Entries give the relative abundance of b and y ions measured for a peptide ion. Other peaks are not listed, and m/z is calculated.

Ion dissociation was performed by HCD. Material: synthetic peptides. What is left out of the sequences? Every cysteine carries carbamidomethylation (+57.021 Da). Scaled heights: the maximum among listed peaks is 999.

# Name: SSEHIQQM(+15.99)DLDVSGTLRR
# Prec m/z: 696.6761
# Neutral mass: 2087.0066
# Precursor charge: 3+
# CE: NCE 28
* 175.071 ... 52 [b2]
* 175.119 ... 203 [y1]
* 301.690 ... 40 [y5^2]
* 345.206 ... 92 [y6^2]
* 394.741 ... 840 [y7^2]
* 441.173 ... 733 [b4]
* 452.254 ... 61 [y8^2]
* 508.796 ... 772 [y9^2]
* 536.722 ... 70 [b9^2]
* 554.257 ... 493 [b5]
* 566.309 ... 70 [y10^2]
* 639.827 ... 126 [y11^2]
* 650.777 ... 60 [b11^2]
* 682.315 ... 313 [b6]
* 689.405 ... 124 [y6]
* 703.856 ... 262 [y12^2]
* 767.886 ... 999 [y13^2]
* 788.474 ... 86 [y7]
* 810.374 ... 70 [b7]
* 824.428 ... 932 [y14^2]
* 892.957 ... 321 [y15^2]
* 957.479 ... 234 [y16^2]
* 1016.585 ... 59 [y9]
* 1072.436 ... 155 [b9]
* 1185.521 ... 44 [b10]
* 1300.547 ... 124 [b11]
//

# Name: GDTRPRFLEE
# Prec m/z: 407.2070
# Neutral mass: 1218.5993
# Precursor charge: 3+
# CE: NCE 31
* 148.060 ... 893 [y1]
* 173.056 ... 90 [b2]
* 274.103 ... 12 [b3]
* 342.183 ... 503 [b6^2]
* 390.187 ... 14 [y3]
* 415.717 ... 509 [b7^2]
* 430.204 ... 55 [b4]
* 472.259 ... 799 [b8^2]
* 524.283 ... 246 [y8^2]
* 536.780 ... 999 [b9^2]
* 581.796 ... 39 [y9^2]
* 790.409 ... 28 [y6]
//

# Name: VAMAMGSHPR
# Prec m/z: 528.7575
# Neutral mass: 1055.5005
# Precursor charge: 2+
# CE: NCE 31
* 171.113 ... 493 [b2]
* 175.119 ... 41 [y1]
* 272.172 ... 317 [y2]
* 277.146 ... 22 [y5^2]
* 302.153 ... 334 [b3]
* 342.666 ... 170 [y6^2]
* 373.190 ... 210 [b4]
* 378.185 ... 210 [y7^2]
* 409.231 ... 100 [y3]
* 443.705 ... 521 [y8^2]
* 479.223 ... 285 [y9^2]
* 496.263 ... 125 [y4]
* 504.231 ... 16 [b5]
* 553.284 ... 942 [y5]
* 648.284 ... 4 [b7]
* 684.325 ... 939 [y6]
* 755.362 ... 999 [y7]
* 785.343 ... 28 [b8]
* 886.402 ... 619 [y8]
* 957.439 ... 180 [y9]
//

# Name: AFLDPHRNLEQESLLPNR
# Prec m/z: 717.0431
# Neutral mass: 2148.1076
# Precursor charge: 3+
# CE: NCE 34
* 175.119 ... 238 [y1]
* 219.113 ... 295 [b2]
* 386.215 ... 298 [y3]
* 499.299 ... 124 [y4]
* 612.383 ... 95 [y5]
* 699.415 ... 227 [y6]
* 734.897 ... 105 [y12^2]
* 769.373 ... 64 [b13^2]
* 803.426 ... 51 [y13^2]
* 828.457 ... 127 [y7]
* 851.953 ... 999 [y14^2]
* 909.466 ... 136 [y15^2]
* 951.480 ... 39 [b8]
* 956.516 ... 136 [y8]
* 966.008 ... 54 [y16^2]
* 1193.606 ... 57 [b10]
//